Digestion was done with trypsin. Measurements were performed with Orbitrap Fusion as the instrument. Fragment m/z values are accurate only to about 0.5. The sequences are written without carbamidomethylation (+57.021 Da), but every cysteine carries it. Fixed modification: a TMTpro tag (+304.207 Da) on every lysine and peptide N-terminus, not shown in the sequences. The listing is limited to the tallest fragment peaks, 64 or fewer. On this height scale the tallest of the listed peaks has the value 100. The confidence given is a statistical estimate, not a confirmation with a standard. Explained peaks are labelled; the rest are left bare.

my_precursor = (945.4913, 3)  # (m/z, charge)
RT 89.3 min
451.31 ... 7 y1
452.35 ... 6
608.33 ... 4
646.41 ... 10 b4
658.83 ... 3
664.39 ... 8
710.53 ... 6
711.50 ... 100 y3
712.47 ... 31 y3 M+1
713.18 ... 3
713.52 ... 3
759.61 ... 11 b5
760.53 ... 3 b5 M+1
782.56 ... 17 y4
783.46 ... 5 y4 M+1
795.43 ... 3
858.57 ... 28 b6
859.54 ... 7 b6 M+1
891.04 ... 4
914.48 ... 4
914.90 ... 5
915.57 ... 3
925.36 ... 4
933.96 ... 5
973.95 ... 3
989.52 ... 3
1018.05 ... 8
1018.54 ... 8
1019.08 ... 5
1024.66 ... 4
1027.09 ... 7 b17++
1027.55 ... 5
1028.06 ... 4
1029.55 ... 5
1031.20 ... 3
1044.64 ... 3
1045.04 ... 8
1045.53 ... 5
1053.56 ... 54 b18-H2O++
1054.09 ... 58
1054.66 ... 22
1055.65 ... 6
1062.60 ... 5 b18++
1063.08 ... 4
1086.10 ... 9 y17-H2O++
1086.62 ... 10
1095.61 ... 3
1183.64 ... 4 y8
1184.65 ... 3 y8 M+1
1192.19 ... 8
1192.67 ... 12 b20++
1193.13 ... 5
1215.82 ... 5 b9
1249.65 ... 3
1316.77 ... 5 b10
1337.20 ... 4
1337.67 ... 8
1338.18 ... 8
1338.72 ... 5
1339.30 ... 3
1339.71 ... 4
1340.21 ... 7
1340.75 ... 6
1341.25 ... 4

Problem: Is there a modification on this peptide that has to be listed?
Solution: Nope.

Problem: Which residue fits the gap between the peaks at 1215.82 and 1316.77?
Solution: It works out to 100.95, which fits threonine (T) (residue mass 101.05).

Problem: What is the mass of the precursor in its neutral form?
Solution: 2833.452 Da, where the mass equals 3 times (m/z − 1.00728).

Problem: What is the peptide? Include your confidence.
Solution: GQGVLVGNWTGDYQDGTAPYK [99%]

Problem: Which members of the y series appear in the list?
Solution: y1, y3, y4 and y8.

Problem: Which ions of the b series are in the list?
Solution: b4, b5, b6, b9, b10, b17, b18 and b20.

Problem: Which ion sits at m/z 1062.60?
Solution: Ion b18++ is the peak at m/z 1062.60: the first 18 residues (GQGVLVGNWTGDYQDGTA), charge 2+.